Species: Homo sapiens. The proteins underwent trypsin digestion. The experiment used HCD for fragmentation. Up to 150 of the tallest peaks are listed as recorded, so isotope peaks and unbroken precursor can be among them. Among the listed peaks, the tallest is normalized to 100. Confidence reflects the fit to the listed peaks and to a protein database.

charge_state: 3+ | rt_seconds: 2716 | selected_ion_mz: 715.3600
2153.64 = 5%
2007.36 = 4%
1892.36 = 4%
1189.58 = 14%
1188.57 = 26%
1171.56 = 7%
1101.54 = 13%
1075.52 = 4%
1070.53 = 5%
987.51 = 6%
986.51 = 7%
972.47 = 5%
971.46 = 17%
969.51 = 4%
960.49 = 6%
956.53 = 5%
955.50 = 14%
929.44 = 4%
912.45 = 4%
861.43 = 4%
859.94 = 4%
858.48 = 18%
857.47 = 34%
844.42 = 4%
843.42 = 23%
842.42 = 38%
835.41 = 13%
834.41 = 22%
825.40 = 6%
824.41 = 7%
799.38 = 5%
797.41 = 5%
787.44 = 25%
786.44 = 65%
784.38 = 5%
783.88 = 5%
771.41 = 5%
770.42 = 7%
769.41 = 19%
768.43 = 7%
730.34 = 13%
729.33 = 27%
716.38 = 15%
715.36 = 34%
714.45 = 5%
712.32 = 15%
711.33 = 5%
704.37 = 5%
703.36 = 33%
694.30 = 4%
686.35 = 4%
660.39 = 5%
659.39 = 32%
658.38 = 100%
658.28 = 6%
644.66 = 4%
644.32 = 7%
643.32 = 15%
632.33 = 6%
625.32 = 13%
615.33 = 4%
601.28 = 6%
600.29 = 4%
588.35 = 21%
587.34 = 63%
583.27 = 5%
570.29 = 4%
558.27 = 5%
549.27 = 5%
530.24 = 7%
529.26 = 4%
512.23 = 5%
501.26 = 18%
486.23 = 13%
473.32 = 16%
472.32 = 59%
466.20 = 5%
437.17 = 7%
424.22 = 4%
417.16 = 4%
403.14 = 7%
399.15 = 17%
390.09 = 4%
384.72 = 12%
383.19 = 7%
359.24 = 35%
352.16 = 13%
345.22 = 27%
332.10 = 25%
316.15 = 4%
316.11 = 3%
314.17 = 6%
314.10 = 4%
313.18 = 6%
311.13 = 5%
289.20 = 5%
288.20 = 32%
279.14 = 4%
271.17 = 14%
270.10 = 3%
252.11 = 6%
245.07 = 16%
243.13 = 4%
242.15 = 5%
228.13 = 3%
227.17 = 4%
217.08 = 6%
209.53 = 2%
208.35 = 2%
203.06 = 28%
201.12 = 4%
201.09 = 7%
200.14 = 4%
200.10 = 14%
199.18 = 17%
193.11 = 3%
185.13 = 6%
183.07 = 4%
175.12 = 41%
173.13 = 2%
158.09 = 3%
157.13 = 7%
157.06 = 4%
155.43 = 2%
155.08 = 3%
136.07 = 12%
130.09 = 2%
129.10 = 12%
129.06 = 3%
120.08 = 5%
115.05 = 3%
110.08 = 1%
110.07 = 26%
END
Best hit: IAQSEAELISDEAQADLALR at M+1 (prob. 0.90)
Mods: none | Elemental formula: C90H151N25O35 | Monoisotopic mass: 2142.0804 Da | Bonds covered: 17 of 19 | Protein: Unconventional myosin-VI (MYO6, Q9UM54) | Location: 1016-1035 | Species: Homo sapiens | Observed mass: 2143.058 Da (M+1 peak)
Fragment assignments:
* 157.13 = a2+
* 158.09 = y1-NH3+
* 173.13 = int(IS-CO)
* 175.12 = y1+
* 183.07 = int(EA-H2O)
* 185.13 = b2+
* 199.18 = int(LI-CO)
* 200.10 = int(AQ)
* 201.09 = int(EA)
* 201.12 = int(IS)
* 203.06 = int(SD)
* 217.08 = int(SE)
* 227.17 = int(LI)
* 243.13 = int(EL)
* 245.07 = int(DE)
* 271.17 = y2-NH3+
* 288.20 = y2+
* 289.20 = y2+ M+1
* 313.18 = b3+
* 314.10 = int(SDE-H2O)
* 314.17 = int(AEL)
* 316.11 = int(DEA)
* 316.15 = int(ISD)
* 332.10 = int(SDE)
* 359.24 = y3+
* 383.19 = b4-NH3+
* 384.72 = y7-H2O++
* 403.14 = int(SDEA)
* 417.16 = int(SEAE)
* 472.32 = y4+
* 473.32 = y4+ M+1
* 501.26 = a5+
* 512.23 = b5-NH3+
* 529.26 = b5+
* 583.27 = b6-NH3+
* 587.34 = y5+
* 588.35 = y5+ M+1
* 600.29 = b6+
* 658.38 = y6+
* 659.39 = y6+ M+1
* 660.39 = y6+ M+2
* 711.33 = b7-H2O+
* 712.32 = b7-NH3+
* 729.33 = b7+
* 730.34 = b7+ M+1
* 768.43 = y7-H2O+
* 769.41 = y7-NH3+
* 770.42 = y7-NH3+ M+1
* 786.44 = y7+
* 787.44 = y7+ M+1
* 824.41 = b8-H2O+
* 842.42 = b8+
* 843.42 = b8+ M+1
* 844.42 = b8+ M+2
* 857.47 = y8+
* 955.50 = b9+
* 971.46 = y18-NH3++
* 986.51 = y9+
* 987.51 = y9+ M+1
* 1101.54 = y10+
* 1171.56 = y11-NH3+
* 1188.57 = y11+
* 1189.58 = y11+ M+1